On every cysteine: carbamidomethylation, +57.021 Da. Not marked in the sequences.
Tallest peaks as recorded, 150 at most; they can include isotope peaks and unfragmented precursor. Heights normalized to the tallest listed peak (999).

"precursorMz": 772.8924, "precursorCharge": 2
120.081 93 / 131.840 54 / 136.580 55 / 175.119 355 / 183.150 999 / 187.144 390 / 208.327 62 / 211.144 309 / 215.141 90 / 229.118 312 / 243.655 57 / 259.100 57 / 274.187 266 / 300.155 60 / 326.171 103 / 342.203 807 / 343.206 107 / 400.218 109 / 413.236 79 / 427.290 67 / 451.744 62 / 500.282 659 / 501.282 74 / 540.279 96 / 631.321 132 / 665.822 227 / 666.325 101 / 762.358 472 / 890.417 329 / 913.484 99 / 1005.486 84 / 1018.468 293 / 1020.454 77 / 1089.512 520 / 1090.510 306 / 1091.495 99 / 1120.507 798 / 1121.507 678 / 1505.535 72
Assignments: 175.119 is y1, 274.187 is y2, 500.282 is y4, 631.321 is y5, 762.358 is y6, 890.417 is y7, 1018.468 is y8, 1089.512 is y9, 229.118 is b2, 342.203 is b3, 913.484 is b8, 326.171 is int PEV, 413.236 is int DLIA, 343.206 is b3 iso1, 501.282 is y4 iso1, 1090.510 is y9 iso1
Top hit: LDLIAQQMMPEVR isolated at M+1
Estimated confidence: highly likely, 90%
Chemical formula: C66H114N18O20S2 | Share of listed intensity explained: 51% | Source protein: V-type proton ATPase subunit E 1 (ATP6V1E1, P36543) | Protein positions: 200-212 | Organism: Homo sapiens | Measured neutral mass: 1543.770 Da (M+1 peak) | Residues whose order the peaks leave open: L1-D2, P10-E11

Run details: Origin (species): Homo sapiens. The sample: material: colorectal tissue, microdissected cells (FFPE); clinical group: adenoma. Peptides were generated by digestion with trypsin. Fragmentation type: HCD.